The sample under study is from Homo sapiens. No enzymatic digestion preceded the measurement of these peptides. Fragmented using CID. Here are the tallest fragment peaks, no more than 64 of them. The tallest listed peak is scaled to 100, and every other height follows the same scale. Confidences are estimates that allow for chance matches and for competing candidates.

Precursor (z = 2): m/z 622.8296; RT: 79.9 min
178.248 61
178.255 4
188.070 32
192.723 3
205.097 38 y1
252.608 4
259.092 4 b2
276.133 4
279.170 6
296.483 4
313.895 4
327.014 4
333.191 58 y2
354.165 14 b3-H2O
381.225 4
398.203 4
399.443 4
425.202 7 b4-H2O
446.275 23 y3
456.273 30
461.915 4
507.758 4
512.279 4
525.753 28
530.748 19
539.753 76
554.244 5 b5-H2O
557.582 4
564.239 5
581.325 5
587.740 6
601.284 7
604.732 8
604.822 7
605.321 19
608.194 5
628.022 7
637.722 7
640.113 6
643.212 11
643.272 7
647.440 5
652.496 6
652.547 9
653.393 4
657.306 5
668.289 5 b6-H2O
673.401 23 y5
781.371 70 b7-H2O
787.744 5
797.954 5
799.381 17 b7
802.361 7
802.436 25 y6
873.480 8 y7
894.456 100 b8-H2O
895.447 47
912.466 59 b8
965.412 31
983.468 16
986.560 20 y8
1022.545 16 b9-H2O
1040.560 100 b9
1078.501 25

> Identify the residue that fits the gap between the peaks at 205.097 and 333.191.
Gap: 128.094 | Match: lysine (K) | Residue mass: 128.095

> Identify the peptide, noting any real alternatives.
EELAENILKW, 99%

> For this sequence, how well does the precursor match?
Error -0.2 ppm vs. calculated m/z 622.8297.

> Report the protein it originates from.
HAUS augmin-like complex subunit 2 (HAUS2, Q9NVX0), residues 181 to 190.